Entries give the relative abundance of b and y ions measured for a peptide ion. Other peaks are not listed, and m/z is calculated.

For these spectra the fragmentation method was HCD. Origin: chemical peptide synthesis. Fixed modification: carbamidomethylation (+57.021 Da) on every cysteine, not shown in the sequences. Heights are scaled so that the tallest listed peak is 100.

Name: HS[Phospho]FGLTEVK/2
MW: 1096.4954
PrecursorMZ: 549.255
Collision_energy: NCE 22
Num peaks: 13
147.113 39 y1
246.181 100 y2
305.065 38 b2
375.224 7 y3
476.271 18 y4
589.356 4 y5
622.238 23 b5
646.377 16 y6
723.286 4 b6
793.445 41 y7
852.329 85 b7
951.397 35 b8
960.444 48 y8

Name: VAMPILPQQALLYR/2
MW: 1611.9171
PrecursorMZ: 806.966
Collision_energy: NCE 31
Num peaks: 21
171.113 10 b2
175.119 4 y1
302.153 2 b3
338.182 2 y2
399.206 3 b4
451.266 3 y3
494.782 13 y8++
512.290 3 b5
551.324 11 y9++
564.350 3 y4
625.374 3 b6
635.388 3 y5
656.393 19 y11++
721.913 5 y12++
722.427 2 b7
763.446 4 y6
891.505 3 y7
988.557 100 y8
1101.641 21 y9
1214.726 5 y10
1311.778 27 y11

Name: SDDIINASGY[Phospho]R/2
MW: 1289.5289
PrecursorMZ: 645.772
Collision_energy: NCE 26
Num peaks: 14
175.119 8 y1
203.066 8 b2
318.093 66 b3
431.177 49 b4
475.170 17 y3
544.261 10 b5
562.202 44 y4
633.239 35 y5
658.304 2 b6
729.341 8 b7
747.282 100 y6
860.366 75 y7
973.450 7 y8
1088.477 6 y9

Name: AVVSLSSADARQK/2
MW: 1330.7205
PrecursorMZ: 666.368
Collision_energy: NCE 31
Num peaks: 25
147.113 5 y1
171.113 58 b2
270.181 23 b3
275.171 2 y2
357.213 22 b4
388.206 1 y7++
431.272 4 y3
431.723 7 y8++
470.297 4 b5
488.265 12 y9++
502.310 34 y4
531.781 44 y10++
557.329 3 b6
581.315 62 y11++
617.337 15 y5
630.849 6 y12++
688.374 16 y6
775.406 39 y7
830.425 2 b9
862.438 100 y8
975.522 28 y9
1057.564 3 b11
1062.554 56 y10
1161.622 22 y11
1185.622 2 b12

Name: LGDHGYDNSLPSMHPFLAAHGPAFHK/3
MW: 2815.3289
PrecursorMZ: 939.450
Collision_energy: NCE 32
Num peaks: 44
147.113 7 y1
212.103 3 b4++
284.172 29 y2
286.140 3 b3
397.209 2 y7++
423.199 25 b4
431.240 10 y3
480.220 22 b5
598.322 3 y11++
599.330 15 y5
628.781 5 b12++
643.283 15 b6
646.849 44 y12++
656.352 48 y6
715.378 12 y13++
758.310 19 b7
762.830 22 b14++
793.410 25 y7
824.414 4 y15++
864.448 29 y8
872.353 11 b8
872.941 27 y16++
884.891 10 b16++
935.485 24 y9
959.385 23 b9
972.999 3 y18++
976.952 10 b18++
1012.470 9 b19++
1030.020 8 y19++
1048.569 15 y10
1072.469 49 b10
1087.534 9 y20++
1109.510 4 b21++
1158.037 3 b22++
1169.065 6 y21++
1195.637 15 y11
1197.576 15 y22++
1256.554 7 b12
1267.089 5 b24++
1292.690 100 y12
1387.595 23 b13
1429.749 8 y13
1524.654 11 b14
1744.874 8 y16

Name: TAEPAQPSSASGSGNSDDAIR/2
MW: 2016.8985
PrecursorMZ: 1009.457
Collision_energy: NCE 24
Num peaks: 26
173.092 3 b2
175.119 3 y1
302.135 3 b3
359.240 3 y3
399.187 1 b4
470.225 3 b5
474.267 2 y4
598.283 35 b6
710.819 5 y15++
774.848 4 y16++
782.368 1 b8
847.390 3 y8
858.893 100 y18++
923.414 14 y19++
934.422 2 y9
940.437 2 b10
991.444 8 y10
1027.469 2 b11
1078.476 8 y11
1149.513 4 y12
1236.545 3 y13
1323.577 2 y14
1420.630 75 y15
1548.688 5 y16
1619.726 1 y17
1716.778 3 y18